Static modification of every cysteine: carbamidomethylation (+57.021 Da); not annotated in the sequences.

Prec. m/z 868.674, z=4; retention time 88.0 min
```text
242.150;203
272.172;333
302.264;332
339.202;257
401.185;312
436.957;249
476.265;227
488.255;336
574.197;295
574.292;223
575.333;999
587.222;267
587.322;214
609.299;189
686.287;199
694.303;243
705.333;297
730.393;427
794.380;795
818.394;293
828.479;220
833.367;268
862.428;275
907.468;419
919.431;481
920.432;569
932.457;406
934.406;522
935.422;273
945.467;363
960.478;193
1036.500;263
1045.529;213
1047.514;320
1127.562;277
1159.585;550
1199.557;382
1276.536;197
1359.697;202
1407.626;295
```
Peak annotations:
ion	m/z
int. AAV	242.150
y2	272.172
int. VPAA	339.202
int. PGVM(ox)	401.185
b5	476.265
b10²⁺	488.255
y5	574.292
b6	575.333
y6	705.333
b9	828.479
y8	932.457
y9	1045.529
y10	1159.585
y12	1359.697
Sequence: HVPAAVPGVM(ox)FLSGGMSEEEASINLNLMNSTPR, probability 0.85; alternatively HVPAAVPGVMFLSGGM(ox)SEEEASINLNLMNSTPR, probability 0.05
The fragments leave the site open.
Calculated mass: 3470.6632 Da | Share of listed intensity explained: 36% | Cleavages seen: 11 of 32 | Organism: Ectocarpus siliculosus
Further peaks fit a co-eluting peptide: FVACGGLDNLCSIYELGQSTVM(ox)R [z=3] - y5 609.299, y7 794.380, y8 907.468, b9 934.406, y9 1036.500, b13 1407.626

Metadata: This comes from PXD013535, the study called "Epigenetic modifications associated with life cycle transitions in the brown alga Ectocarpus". The biological source of the sample is Ectocarpus siliculosus. Peptides were generated by digestion with trypsin. Which instrument and fragmentation? Q Exactive HF-X and HCD.